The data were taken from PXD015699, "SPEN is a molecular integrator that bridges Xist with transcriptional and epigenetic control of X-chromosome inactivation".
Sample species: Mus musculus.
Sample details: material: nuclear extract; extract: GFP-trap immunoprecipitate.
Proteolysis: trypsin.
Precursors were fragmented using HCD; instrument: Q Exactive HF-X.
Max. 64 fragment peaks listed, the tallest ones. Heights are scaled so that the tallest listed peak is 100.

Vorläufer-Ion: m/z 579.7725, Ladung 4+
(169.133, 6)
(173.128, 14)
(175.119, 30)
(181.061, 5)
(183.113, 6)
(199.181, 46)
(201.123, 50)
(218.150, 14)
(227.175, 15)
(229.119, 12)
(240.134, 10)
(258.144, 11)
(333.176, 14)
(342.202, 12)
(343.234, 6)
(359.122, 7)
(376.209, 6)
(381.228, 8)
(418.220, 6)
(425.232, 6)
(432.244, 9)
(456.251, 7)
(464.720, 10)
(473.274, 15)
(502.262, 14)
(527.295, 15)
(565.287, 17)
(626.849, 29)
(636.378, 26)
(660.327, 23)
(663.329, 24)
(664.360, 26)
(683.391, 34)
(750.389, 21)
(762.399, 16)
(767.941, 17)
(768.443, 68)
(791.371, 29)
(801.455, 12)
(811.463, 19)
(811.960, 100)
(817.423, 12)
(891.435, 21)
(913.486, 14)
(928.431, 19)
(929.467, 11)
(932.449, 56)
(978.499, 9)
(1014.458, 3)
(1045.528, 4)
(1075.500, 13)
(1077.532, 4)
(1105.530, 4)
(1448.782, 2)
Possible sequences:
1) ERLQNEDENIFHMASPTER, high
Modified residues: none
From protein: BCLAF1 and THRAP3 family member 3 (Bclaf3, A2AG58)
Location: 578-596
Residues the ladder does not order: E1-Q4, N5-E8, N9-I10, A14-S15, P16-E18
Ions assigned: 175.119 = y1 | 381.228 = b3-H2O | 464.720 = y8^2+ | 502.262 = y4 | 527.295 = b4 | 660.327 = y6 | 791.371 = y7 | 928.431 = y8 | 1014.458 = b8 | 1075.500 = y9
Apparently also in the isolation window: RFVMEVEVDGQKFR, charge 3, m/z 580.63; its peaks: 663.329 = b5 | 750.389 = y6 | 762.399 = b6 | 891.435 = b7 | 978.499 = y8 | 1105.530 = b9